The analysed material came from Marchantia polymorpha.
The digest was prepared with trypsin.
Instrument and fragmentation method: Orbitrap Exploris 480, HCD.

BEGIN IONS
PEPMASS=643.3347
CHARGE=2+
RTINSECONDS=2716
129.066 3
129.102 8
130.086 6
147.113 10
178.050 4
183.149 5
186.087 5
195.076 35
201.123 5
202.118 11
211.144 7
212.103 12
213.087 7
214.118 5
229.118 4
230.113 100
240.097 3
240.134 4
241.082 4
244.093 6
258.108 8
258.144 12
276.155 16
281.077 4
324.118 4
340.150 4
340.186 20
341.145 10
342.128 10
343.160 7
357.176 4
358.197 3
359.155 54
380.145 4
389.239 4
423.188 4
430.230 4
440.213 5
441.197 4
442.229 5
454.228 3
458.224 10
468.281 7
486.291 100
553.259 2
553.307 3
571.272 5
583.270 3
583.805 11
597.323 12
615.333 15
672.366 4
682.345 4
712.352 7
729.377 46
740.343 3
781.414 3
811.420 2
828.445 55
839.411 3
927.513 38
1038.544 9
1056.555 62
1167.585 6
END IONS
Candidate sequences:
1. TQEVVNEPLEK (confidence 99%)
Modified residues: none
Elemental formula: C55H92N14O21
Calculated mass: 1284.6561 Da
Precursor mass error: -1.0 ppm
Share of listed intensity explained: 87%
Bond coverage: 9 of 10
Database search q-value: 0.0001
Precursor neutral mass: 1284.655 Da
Residues the ladder does not order: T1-Q2
Fragment annotation: 486.29 is y4 | 230.11 is b2 | 1056.56 is y9 | 828.45 is y7 | 359.16 is b3 | 729.38 is y6 | 927.51 is y8 | 340.19 is internal EPL | 276.16 is y2 | 615.33 is y5 | 212.10 is b2-H2O | 597.32 is y5-H2O | 258.14 is y2-H2O | 202.12 is a2 | 583.81 is y10-H2O²⁺ | 147.11 is y1 | 341.15 is b3-H2O | 342.13 is b3-NH3 | 458.22 is b4 | 1038.54 is y9-H2O | 258.11 is internal QE | 129.10 is y1-H2O | 343.16 is internal VNE | 211.14 is internal PL | 712.35 is y6-NH3 | 468.28 is y4-H2O | 213.09 is b2-NH3 | 1167.59 is y10-NH3 | 244.09 is internal NE | 130.09 is y1-NH3 | 214.12 is internal VN | 201.12 is internal EV-CO | 442.23 is internal EVVN | 183.15 is internal PL-CO | 440.21 is b4-H2O | 229.12 is internal EV | 430.23 is a4 | 389.24 is y3 | 357.18 is internal QEV | 441.20 is b4-NH3 | 454.23 is internal NEPL | 240.10 is internal QE-H2O | 811.42 is y7-NH3